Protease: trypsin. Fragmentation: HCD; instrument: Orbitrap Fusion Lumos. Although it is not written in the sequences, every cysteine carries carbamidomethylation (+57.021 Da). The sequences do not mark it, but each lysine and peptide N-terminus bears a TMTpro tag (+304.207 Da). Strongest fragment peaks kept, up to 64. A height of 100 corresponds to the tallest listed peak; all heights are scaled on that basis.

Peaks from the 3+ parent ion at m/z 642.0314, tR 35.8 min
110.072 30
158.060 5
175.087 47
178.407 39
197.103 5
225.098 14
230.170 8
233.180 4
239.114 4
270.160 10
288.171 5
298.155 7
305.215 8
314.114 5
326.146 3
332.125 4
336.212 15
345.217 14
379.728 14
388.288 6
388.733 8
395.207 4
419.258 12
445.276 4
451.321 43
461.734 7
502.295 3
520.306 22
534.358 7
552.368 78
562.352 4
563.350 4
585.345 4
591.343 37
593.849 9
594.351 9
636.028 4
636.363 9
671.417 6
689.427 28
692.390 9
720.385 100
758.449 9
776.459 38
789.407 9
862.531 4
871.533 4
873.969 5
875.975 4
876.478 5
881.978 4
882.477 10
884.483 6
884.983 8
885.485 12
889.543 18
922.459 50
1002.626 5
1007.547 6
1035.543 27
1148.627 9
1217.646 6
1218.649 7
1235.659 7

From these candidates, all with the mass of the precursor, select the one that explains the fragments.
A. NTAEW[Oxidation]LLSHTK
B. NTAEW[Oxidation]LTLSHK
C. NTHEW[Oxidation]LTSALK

A, peptide NTAEW[Oxidation]LLSHTK.

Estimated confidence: fairly confident
Peak annotations: y1+ (451.321); y2+ (552.368); y3+ (689.427); y3++ (345.217); y4+ (776.459); y4++ (388.733); y5+ (889.543); y5++ (445.276); y6+ (1002.626); b1+ (419.258); b2+ (520.306); b3+ (591.343); b4+ (720.385); b5+ (922.459); b6+ (1035.543); b7+ (1148.627); b8+ (1235.659); y2-H2O+ (534.358); y3-H2O+ (671.417); y3-H2O++ (336.212); y4-H2O+ (758.449); y4-H2O++ (379.728); y5-H2O+ (871.533); y7-H2O++ (593.849); b2-H2O+ (502.295); b8-H2O+ (1217.646); a3+ (563.350); a4+ (692.390); a6+ (1007.547); precursor-H2O+++ (636.028); internal SH-CO (197.103); internal SH (225.098); internal HT (239.114); internal EW[Oxidation]-H2O (314.114); internal SHT (326.146); internal EW[Oxidation] (332.125); H immonium (110.072); intact tag (305.215); y7-H2O++ M+1 (594.351); precursor-H2O+++ M+1 (636.363); b8-H2O+ M+1 (1218.649)